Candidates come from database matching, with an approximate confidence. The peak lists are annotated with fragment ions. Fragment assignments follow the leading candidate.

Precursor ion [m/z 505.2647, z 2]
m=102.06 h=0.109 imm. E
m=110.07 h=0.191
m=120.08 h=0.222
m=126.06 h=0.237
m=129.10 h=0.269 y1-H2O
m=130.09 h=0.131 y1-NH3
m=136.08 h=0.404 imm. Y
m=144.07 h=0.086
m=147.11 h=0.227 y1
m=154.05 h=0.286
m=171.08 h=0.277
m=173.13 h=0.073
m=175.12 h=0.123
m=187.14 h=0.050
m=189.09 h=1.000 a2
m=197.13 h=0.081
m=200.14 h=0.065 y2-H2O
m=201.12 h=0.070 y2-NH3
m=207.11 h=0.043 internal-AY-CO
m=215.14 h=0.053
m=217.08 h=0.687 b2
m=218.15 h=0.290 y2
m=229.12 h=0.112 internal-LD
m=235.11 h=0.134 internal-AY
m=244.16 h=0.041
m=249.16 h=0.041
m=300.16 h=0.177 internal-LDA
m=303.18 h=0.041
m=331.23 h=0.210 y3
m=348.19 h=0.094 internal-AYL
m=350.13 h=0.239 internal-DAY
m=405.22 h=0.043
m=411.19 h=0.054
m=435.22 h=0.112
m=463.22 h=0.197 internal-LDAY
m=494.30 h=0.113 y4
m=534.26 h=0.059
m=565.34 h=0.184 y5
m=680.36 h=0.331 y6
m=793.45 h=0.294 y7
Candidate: SELDAYLAK, probability 0.99
Mods: none
Molecular formula: C45H72N10O16
Calculated monoisotopic mass: 1008.5128 Da
Mass error: +2.0 ppm
Intensity explained: 72%
Bond coverage: 7 of 8
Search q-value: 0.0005
From protein: GH20802p (Dmel\CG2233, Q9W3L4)
Residues: 207-215
Species: Drosophila melanogaster

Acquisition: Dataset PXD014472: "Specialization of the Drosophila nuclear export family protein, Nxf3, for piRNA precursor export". The sample analysed here came from Drosophila melanogaster. The study asks how piRNA precursors from dual-strand clusters in Drosophila ovaries are exported from the nucleus, and identifies Bootlegger and Nxf3 as required factors. Nxf3 was immunoprecipitated from wild-type ovaries and its co-purifying proteins were identified by mass spectrometry. Experimental condition: strain: w1118; material: ovary; genotype: wild type (control); time: 3-5 days old; treatment: Nxf3 immunoprecipitation; extract: anti-Nxf3 immunoprecipitate, on-bead trypsin digest. Enzyme used for proteolysis: trypsin. Fragment spectra were generated by HCD and measured on Q Exactive HF.